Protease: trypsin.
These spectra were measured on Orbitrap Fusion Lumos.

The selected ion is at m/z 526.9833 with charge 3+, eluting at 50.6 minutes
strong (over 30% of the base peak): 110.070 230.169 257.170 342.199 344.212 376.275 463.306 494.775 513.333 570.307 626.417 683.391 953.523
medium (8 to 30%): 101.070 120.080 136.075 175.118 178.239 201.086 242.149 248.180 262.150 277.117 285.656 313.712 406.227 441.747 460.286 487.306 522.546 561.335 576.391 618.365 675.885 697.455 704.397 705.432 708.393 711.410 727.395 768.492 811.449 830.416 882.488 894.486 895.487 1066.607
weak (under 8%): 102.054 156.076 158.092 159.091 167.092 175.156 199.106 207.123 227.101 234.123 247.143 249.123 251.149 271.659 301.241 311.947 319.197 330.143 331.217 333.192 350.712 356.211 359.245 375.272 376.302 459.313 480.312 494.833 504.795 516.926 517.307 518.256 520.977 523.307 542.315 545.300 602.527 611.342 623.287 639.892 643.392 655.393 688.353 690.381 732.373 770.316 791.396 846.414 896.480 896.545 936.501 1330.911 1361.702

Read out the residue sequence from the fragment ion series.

Converting the precursor at m/z 526.9833 (3+) to neutral mass gives 1577.928 Da.

y ions in order from the C-terminus, measured from water plus a proton (19.018):
y1 376.275: +357.257 = K(+229.16)
y2 513.333: +137.058 = H
y3 626.417: +113.084 = L/I
y4 697.455: +71.038 = A
y5 768.492: +71.037 = A
y6 896.545: +128.053 = Q
Gap between the last y ion and the whole peptide (MH+): 682.39 = residues left unassigned

b series (read from the N-terminus; start 1.007, a proton):
b1 344.212: +343.205 = N with the terminal +229.16
b3 570.307: +226.095 = a gap that may be E + P (this step gives no order)
b4 683.391: +113.084 = L/I
b5 811.449: +128.058 = Q
b6 882.488: +71.039 = A
b7 953.523: +71.035 = A
b8 1066.607: +113.084 = L/I
Gap from the last b ion to MH+ - H2O: 494.32 = a gap that may be H + K(+229.16) (this step gives no order)

Reading, N- to C-terminus: (+229.16)-N[226.095]LQAALHK(+229.16) (unresolved stretches are given as masses). L is written for L/I.

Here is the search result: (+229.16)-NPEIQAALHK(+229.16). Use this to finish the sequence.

226.095 Da is PE, whose residues add up to 226.095.
Calculated mass 1577.930 Da; observed 1577.928 Da.

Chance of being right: 99%
Identified fragments:
Imm-Q: 101.07
Imm-E: 102.05
Imm-H: 110.07
int(PE-CO): 199.11
int(PE): 227.10
cleaved tag: 230.17
int(IQ): 242.15
int(LH): 251.15
y2^2+: 257.17
y3^2+: 313.71
b1: 344.21
y1-NH3: 359.25
y1: 376.28
y2: 513.33
precursor-H2O^3+: 520.98
a3: 542.32
b3: 570.31
y9^2+: 618.37
y3: 626.42
a4: 655.39
b4: 683.39
y4: 697.46
y5: 768.49
b5: 811.45
b6: 882.49
y6: 896.55
b7-NH3: 936.50
b7: 953.52
b8: 1066.61